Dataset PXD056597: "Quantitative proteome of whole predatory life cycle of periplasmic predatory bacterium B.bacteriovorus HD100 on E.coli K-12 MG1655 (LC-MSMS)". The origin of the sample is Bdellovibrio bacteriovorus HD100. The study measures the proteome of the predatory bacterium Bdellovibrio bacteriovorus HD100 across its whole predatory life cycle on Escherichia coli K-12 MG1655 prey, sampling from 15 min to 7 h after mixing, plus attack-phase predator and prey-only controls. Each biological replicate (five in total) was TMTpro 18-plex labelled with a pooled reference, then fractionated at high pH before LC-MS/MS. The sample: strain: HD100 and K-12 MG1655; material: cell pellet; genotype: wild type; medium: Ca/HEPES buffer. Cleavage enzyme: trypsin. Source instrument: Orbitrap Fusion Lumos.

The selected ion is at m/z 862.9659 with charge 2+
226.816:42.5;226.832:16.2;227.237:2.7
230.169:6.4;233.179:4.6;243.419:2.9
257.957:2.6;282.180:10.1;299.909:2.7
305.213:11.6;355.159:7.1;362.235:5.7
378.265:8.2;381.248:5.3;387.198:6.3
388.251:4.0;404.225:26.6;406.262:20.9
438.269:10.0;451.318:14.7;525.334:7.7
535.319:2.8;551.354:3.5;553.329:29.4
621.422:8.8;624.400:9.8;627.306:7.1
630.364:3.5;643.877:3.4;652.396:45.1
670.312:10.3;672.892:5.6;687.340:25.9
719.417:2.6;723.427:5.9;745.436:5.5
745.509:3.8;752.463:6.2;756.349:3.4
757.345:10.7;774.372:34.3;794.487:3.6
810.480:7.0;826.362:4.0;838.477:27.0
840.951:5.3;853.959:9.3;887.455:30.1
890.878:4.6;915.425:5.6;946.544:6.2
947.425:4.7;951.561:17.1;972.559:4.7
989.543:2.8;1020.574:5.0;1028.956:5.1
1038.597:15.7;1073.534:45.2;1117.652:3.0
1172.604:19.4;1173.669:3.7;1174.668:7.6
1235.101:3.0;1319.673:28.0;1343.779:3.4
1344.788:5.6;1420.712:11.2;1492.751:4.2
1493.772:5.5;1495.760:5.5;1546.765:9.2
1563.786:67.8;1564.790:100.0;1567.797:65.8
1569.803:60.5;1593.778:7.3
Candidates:
- (tmtpro)-TFVWISPGEAGTR, 99%
Modifications: a TMTpro tag on the N-terminus; Molecular formula: C73[13C]7H122N18[15N]2O22; Calculated monoisotopic mass: 1723.9218 Da; Mass error: -2.6 ppm; Bonds covered: 7 of 12; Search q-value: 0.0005; Protein match: Calcineurin-like phosphoesterase domain-containing protein (Bd0054, Q6MRM2); Protein positions: 440-452; Organism: Bdellovibrio bacteriovorus; Order not fixed by the main ion series: P7-E9, A10-R13
Peak labels:
  305.213 intact tag
  355.159 int PGEA
  378.265 a1
  387.198 y4-NH3
  404.225 y4
  406.262 b1
  525.334 a2
  535.319 b2-H2O
  553.329 b2
  624.400 a3
  652.396 b3
  670.312 y7-NH3
  687.340 y7
  757.345 y8-NH3
  774.372 y8
  810.480 a4
  838.477 b4
  853.959 precursor-H2O(2+)
  887.455 y9
  951.561 b5
  1020.574 b6-H2O
  1038.597 b6
  1073.534 y10
  1172.604 y11
  1319.673 y12